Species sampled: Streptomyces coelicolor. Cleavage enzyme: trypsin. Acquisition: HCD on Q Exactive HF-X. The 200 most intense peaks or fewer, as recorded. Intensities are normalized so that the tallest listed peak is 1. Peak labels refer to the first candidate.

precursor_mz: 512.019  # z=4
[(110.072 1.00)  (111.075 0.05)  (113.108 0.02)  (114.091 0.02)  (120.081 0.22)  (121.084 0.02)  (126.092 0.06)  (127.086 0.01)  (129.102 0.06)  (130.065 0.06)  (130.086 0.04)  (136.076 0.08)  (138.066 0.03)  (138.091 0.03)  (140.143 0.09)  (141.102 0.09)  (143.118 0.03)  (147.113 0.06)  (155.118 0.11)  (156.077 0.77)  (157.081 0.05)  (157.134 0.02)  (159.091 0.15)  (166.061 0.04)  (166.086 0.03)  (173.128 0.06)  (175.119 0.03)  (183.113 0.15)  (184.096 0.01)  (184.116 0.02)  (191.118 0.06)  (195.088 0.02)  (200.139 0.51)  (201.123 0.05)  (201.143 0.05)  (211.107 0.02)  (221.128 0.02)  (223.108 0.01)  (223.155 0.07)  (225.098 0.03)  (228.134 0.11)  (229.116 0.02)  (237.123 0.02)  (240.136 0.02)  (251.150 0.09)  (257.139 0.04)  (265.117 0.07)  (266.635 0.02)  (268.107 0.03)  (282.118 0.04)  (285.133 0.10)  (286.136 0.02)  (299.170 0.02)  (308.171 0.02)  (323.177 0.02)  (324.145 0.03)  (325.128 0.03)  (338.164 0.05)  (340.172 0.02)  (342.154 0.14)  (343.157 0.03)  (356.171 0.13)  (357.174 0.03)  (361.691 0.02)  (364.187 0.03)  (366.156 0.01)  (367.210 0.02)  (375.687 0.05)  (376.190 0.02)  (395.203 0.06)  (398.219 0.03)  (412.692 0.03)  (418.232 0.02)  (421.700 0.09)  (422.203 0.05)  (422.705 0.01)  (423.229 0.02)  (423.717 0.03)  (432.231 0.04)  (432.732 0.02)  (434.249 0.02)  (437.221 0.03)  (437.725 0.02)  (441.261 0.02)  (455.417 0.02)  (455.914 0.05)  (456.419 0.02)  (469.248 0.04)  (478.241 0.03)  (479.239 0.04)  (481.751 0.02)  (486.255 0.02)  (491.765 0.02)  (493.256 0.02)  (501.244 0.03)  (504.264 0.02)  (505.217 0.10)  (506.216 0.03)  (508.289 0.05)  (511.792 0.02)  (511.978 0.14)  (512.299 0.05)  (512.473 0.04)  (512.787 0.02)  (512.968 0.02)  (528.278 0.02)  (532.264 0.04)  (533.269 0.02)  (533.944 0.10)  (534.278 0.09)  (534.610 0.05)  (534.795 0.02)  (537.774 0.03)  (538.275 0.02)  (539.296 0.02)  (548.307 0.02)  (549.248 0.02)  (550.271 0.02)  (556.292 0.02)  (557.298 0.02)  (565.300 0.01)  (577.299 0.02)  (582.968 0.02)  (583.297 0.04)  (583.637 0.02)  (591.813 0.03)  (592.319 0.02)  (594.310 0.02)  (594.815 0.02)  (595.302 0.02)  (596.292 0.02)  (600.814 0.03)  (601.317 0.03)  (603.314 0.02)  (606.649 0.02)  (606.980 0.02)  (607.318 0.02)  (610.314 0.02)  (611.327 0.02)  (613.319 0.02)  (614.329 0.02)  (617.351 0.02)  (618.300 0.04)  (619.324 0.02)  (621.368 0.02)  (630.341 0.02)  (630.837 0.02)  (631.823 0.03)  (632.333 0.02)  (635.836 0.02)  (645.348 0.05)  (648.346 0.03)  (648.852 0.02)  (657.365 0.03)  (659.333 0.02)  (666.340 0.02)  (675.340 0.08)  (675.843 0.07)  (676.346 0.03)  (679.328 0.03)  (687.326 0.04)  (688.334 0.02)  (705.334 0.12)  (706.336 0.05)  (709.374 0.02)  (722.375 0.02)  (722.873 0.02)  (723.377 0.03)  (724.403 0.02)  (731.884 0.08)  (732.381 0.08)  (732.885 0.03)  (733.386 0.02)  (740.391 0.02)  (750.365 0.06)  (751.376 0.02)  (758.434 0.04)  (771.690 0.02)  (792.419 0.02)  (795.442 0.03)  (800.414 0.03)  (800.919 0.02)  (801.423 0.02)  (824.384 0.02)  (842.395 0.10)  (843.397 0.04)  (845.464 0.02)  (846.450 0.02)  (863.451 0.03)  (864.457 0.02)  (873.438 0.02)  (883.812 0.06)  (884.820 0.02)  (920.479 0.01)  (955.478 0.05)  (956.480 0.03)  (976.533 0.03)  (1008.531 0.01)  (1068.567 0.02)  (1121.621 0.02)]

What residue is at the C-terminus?
It is histidine (H).

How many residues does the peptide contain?
It contains 17 residues.

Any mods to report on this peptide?
No modification to report.

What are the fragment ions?
156.08 [y1 +H]; 342.15 [y2 +W]; 505.22 [y3 +Y]; 618.30 [y4 +I]; 705.33 [y5 +S]; 842.40 [y6 +H]; 421.70 [y6²⁺]; 955.48 [y7 +L]; 478.24 [y7²⁺]; 1068.57 [y8 +I]; 603.31 [y9²⁺ +H]; 631.82 [y10²⁺ +G]; 675.34 [y11²⁺ +S]; 731.88 [y12²⁺ +L]; 800.41 [y13²⁺ +H]; 533.94 [y13³⁺]; 582.97 [y14³⁺ +F]; 606.65 [y15³⁺ +A]; 228.13 [b2 +NL]; 299.17 [b3 +A]; 583.30 [b5 +FH]; 138.07 [y1-H2O]; 324.15 [y2-H2O]; 687.33 [y5-H2O]; 824.38 [y6-H2O]; 412.69 [y6-H2O²⁺]; 594.31 [y9-H2O²⁺]; 666.34 [y11-H2O²⁺]; 722.87 [y12-H2O²⁺]; 211.11 [b2-NH3]; 200.14 [a2]; 173.13 [int. LS-CO]; 183.11 [int. LS-H2O]; 195.09 [int. GH]; 201.12 [int. LS]; 223.16 [int. HL-CO]; 225.10 [int. HS]; 251.15 [int. HL]; 257.14 [int. FH-CO]; 282.12 [int. SGH]; 285.13 [int. FH]; 308.17 [int. GHI]; 356.17 [int. AFH]; 364.19 [int. SIY]; 395.20 [int. HLSG]; 398.22 [int. FHL]; 501.24 [int. HSIY]; 110.07 [immonium H]; 120.08 [immonium F]; 136.08 [immonium Y]; 159.09 [immonium W]; 111.08 [immonium H M+1]; 121.08 [immonium F M+1]; 157.08 [y1 M+1]; 184.12 [int. LS-H2O M+1]; 201.14 [a2 M+1]; 286.14 [int. FH M+1]; 343.16 [y2 M+1]; 357.17 [int. AFH M+1]; 422.20 [y6²⁺ M+1]; 422.71 [y6²⁺ M+2]; 506.22 [y3 M+1]; 534.28 [y13³⁺ M+1]; 534.61 [y13³⁺ M+2]; 594.82 [y9-H2O²⁺ M+1]; 606.98 [y15³⁺ M+1]; 607.32 [y15³⁺ M+2]; 675.84 [y11²⁺ M+1]; 676.35 [y11²⁺ M+2]; 688.33 [y5-H2O M+1]; 706.34 [y5 M+1]; 723.38 [y12-H2O²⁺ M+1]; 732.38 [y12²⁺ M+1]; 732.89 [y12²⁺ M+2]; 733.39 [y12²⁺ M+3]; 800.92 [y13²⁺ M+1]; 801.42 [y13²⁺ M+2]; 843.40 [y6 M+1]; 956.48 [y7 M+1]

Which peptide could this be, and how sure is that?
NLAFHLSGHILHSIYWH, probability 99%

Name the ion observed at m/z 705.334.
The annotation at m/z 705.334 is y5, which stands for the last 5 residues (SIYWH), charge 1+.